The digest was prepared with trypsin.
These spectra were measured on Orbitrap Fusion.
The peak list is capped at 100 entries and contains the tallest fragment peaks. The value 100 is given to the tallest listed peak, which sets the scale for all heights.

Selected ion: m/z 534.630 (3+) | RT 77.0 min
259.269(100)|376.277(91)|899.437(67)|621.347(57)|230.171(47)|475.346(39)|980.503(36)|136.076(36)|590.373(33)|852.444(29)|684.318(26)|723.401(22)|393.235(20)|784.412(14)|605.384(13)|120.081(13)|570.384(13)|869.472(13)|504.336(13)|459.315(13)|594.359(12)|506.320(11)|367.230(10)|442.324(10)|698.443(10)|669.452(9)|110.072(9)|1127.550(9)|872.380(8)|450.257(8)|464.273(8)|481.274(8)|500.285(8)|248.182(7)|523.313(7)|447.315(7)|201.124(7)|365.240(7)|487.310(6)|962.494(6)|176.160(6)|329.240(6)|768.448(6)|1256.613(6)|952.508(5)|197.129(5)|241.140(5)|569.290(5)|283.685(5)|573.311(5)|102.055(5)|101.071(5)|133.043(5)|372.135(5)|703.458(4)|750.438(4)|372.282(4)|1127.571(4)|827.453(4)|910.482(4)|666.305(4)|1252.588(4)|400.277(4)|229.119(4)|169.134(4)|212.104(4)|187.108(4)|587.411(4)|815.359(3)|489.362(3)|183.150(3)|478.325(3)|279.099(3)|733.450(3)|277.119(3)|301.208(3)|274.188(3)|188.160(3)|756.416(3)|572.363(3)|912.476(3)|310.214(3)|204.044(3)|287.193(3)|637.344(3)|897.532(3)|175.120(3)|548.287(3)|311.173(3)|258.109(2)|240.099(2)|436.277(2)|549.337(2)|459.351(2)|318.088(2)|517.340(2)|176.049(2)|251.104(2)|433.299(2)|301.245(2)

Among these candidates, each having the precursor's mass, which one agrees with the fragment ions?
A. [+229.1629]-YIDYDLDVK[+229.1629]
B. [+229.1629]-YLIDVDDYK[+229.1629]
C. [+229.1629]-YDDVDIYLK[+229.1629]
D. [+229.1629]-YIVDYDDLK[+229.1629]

A, sequence [+229.1629]-YIDYDLDVK[+229.1629].

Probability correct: 99%
Explained peaks: 376.277 y1+, 475.346 y2+, 590.373 y3+, 703.458 y4+, 393.235 b1+, 506.320 b2+, 621.347 b3+, 784.412 b4+, 899.437 b5+, 1127.550 b7+, 572.363 y3-H2O+, 365.240 a1+, 478.325 a2+, 756.416 a4+, 136.076 imm Y, 230.171 intact tag